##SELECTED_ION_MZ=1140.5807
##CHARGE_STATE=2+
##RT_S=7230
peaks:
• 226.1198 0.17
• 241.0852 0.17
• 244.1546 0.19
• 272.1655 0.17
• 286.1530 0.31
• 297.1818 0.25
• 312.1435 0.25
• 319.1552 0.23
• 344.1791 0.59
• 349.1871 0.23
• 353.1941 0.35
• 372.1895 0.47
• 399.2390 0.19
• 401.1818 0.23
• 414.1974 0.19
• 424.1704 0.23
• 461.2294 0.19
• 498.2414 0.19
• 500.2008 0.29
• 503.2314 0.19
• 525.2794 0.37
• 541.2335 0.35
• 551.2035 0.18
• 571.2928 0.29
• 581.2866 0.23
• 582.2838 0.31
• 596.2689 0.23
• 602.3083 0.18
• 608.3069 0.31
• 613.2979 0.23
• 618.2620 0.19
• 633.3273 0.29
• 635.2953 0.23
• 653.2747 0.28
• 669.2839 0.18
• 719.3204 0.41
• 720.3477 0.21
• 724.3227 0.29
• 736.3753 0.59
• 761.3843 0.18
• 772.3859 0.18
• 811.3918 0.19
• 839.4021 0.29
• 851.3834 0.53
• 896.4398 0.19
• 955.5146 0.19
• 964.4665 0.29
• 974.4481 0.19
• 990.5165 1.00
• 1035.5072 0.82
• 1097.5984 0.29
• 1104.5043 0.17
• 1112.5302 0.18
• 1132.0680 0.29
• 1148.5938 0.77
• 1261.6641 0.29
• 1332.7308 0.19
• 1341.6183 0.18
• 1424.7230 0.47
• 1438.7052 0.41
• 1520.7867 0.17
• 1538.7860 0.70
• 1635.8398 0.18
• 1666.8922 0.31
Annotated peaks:
ion	m/z
y3+	349.1871
y6+	608.3069
y8+	851.3834
y9+	964.4665
y10+	1035.5072
y11+	1148.5938
y12+	1261.6641
y13+	1424.7230
y14+	1538.7860
y15+	1666.8922
y7-NH3+	719.3204
y14-H2O+	1520.7867
y14-NH3++	761.3843
b2-H2O+	241.0852
b5-H2O+	596.2689
b7-NH3+	839.4021
a3+	344.1791
precursor-NH3++	1132.0680
internal-LDQG	414.1974
Best hit: [Acetyl]-TDIQNKNYIIALDQGTTSSR - toss-up, 50% or [Acetyl]-TDLQNKNYIIALDQGTTSSR - toss-up, 50%
I/L variants: identical fragment masses.
Neutral mass: 2279.147 Da

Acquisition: Proteolysis: trypsin. The mass spectrometer was TripleTOF 5600.